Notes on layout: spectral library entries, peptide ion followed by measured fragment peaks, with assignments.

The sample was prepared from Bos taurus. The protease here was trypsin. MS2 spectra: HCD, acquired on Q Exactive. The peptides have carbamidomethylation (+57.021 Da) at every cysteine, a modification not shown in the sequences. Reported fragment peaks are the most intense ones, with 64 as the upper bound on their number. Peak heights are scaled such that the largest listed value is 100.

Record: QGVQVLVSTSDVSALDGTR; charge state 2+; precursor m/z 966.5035
1208.5763 100.0 y12
1307.6422 63.7 y13
1420.7246 59.3 y14
495.2557 42.2 b5-NH3
396.1891 33.0 b4-NH3
265.1181 29.5
957.5016 29.2 p-H2O++
333.1870 28.7 y3
285.1553 27.6 b3
247.1072 25.9
1121.5405 24.5 y11
217.5252 23.6
608.3420 23.2 b6-NH3
1020.4898 23.1 y10
242.1856 21.1
276.1560 20.8
147.1125 20.5
258.1444 18.4 int VSA
1519.7799 18.0 y15
413.2134 17.9 b4
512.2820 17.4 b5
213.0867 17.1
409.2081 15.1
228.1336 14.4 int VQ
217.4988 14.2
818.4255 14.1 y8
719.3631 13.7 y7
384.2220 13.4 int GVQV
1089.9611 13.3
268.1286 13.2 b3-NH3
625.3658 12.7 b6
185.0919 11.6
933.4585 11.5 y9
467.2625 11.4
262.1401 10.9
1142.9838 10.8
609.3333 10.8
275.1017 10.3
1361.2500 10.2
1087.5531 10.2
724.4385 9.8 b7
497.3043 9.7
240.1321 9.6 int VSA-H2O
1316.9071 9.2
462.2199 9.2
1647.8328 9.0 y16
1318.5460 9.0
244.1645 8.9
1021.4636 8.6
484.2844 8.5 a5
303.9724 8.4
1452.9442 8.4
1309.6282 8.2
1304.5449 8.0
395.2025 8.0 b4-H2O
1367.2297 7.8
1190.5656 7.1 y12-H2O
1090.2002 7.1
1355.8763 7.0
597.3729 6.8 a6
293.1136 6.7
866.4235 6.6
404.1438 6.5
1317.5483 6.5
ID confidence: almost certain

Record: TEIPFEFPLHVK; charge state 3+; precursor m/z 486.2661
231.0970 100.0 b2
593.3752 87.9 y5
557.3074 51.2 y9++
217.1331 50.2 int PF-CO
203.1022 45.1 a2
374.1693 41.6 int PFE
245.1276 34.8 int PF
740.4438 33.0 y6
869.4883 30.0 y7
1016.5527 26.4 y8
383.2371 22.8 y3
297.1917 21.0 y5++
348.2028 15.8 int PLH
303.9892 15.7
870.4806 14.7
147.1121 13.2 y1
140.0699 11.7
447.2714 11.4 int PLHV
344.1809 10.2 b3
717.3395 10.0 b6
246.1808 9.4 y2
185.0911 9.4
237.1343 8.3 int HV
604.2559 8.3
441.2356 8.1 b4
168.0647 8.0
723.3903 7.6
434.7209 6.7
370.7263 6.6 y6++
521.2402 6.3 int PFEF
851.4762 6.3 y7-H2O
507.2547 6.2
1113.6063 5.6 y9
183.1487 5.5 int IP-CO
496.3239 5.3 y4
484.2530 5.1
277.1180 5.1 int FE
871.4675 5.0
731.3710 5.0 int PFEFPL
868.4294 5.0
378.2138 4.8
358.2118 4.5 int IPF
430.1990 4.5
902.4747 4.5
213.0847 4.4 b2-H2O
215.1381 4.4
211.1428 4.4 int IP
1071.4349 3.8
606.2960 3.6
560.3054 3.5
206.1771 3.4
197.1265 3.4
209.1396 3.4 int HV-CO
ID confidence: almost certain

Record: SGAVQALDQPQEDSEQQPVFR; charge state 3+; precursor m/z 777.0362
641.2430 100.0
518.3075 57.2 y4
215.7570 50.8
215.7300 44.9
730.3443 28.5 y12++
216.0983 25.9 b3
144.0807 22.0
147.1127 21.7
1234.5627 20.3 y10
175.1187 20.2 y1
299.1378 19.6
774.4240 18.4 y6
304.0047 18.3
630.3204 18.2
394.7156 18.2
226.1185 17.3
844.4174 16.8
646.3644 16.5 y5
1105.5271 16.4 y9
355.1609 15.4 int PQE
322.1870 15.1 y2
990.4977 14.9 y8
240.0974 13.9
1225.5745 13.7
967.4561 13.6
303.9653 13.3
171.0916 12.9
1281.4822 12.3
1224.5570 12.0
742.3655 11.9 b8
258.1071 11.7
249.1574 11.6
329.1426 11.1
1106.5143 10.9
627.3495 10.7 b7
514.2537 10.6 b6
1027.4750 10.5
729.3831 10.2
722.3329 10.1
470.1868 9.9 int PQED
315.1658 9.7 b4
759.3769 9.3
1095.5282 9.1 b11
966.4660 8.6
182.0596 8.5
287.1684 8.2 a4
768.3519 8.2
721.3416 8.2 y12-H2O++
171.0761 8.1
943.4478 8.0
574.6956 7.9
609.3353 7.9 b7-H2O
1126.5006 7.9
244.0927 7.8
471.7241 7.8
610.3119 7.8 b7-NH3
991.5176 7.8
661.2794 7.7
767.8536 7.6
612.7987 7.6
903.4655 7.6 y7
632.3005 7.6
272.1712 7.5
228.1346 7.5 int GAV
ID confidence: highly likely